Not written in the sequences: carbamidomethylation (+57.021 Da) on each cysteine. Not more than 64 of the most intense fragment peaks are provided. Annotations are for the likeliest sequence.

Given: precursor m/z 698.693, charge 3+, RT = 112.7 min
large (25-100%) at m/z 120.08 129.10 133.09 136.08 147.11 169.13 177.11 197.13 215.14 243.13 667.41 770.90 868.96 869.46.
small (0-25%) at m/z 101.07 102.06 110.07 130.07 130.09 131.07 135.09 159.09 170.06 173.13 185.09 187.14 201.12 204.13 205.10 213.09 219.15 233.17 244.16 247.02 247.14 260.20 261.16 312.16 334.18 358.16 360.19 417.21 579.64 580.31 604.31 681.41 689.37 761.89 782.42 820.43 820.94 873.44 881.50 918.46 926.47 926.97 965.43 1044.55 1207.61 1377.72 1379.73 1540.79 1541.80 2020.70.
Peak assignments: 102.06 = imm(E) | 110.07 = imm(H) | 129.10 = y1-H2O | 130.09 = y1-NH3 | 136.08 = imm(Y) | 147.11 = y1 | 169.13 = int. PV-CO | 185.09 = int. DP-CO | 197.13 = int. PV | 213.09 = int. DP | 215.14 = a2 | 243.13 = b2 | 312.16 = int. DPV | 334.18 = int. YGI | 358.16 = b3 | 360.19 = int. PVY | 417.21 = int. PVYG | 579.64 = y14+++ | 604.31 = y9++ | 667.41 = y5 | 689.37 = y11++ | 761.89 = y12-H2O++ | 770.90 = y12++ | 782.42 = y6 | 820.43 = y13++ | 868.96 = y14++ | 869.46 = y14++ isotope | 881.50 = y7 | 926.47 = y15++ | 1044.55 = y8 | 1207.61 = y9 | 1377.72 = y11 | 1540.79 = y12 | 1541.80 = y12 isotope
Putative IDs: {"IEDPVYGIYYVDHINRK": "99%"}
Chemical formula: C97H144N24O28
Matched intensity: 62%
Backbone bonds with an ion: 11 of 16
Source protein: Membrane-associated guanylate kinase, WW and PDZ domain-containing protein 1 (MAGI1, Q96QZ7)
Observed mass: 2093.057 Da
Order taken from the database: I1-E2, G7-I8, H13-R16

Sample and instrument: Biological source: Homo sapiens. The sample: method: Q Exactive, LC-MS/MS. Digestion protease: trypsin. Fragmented using HCD.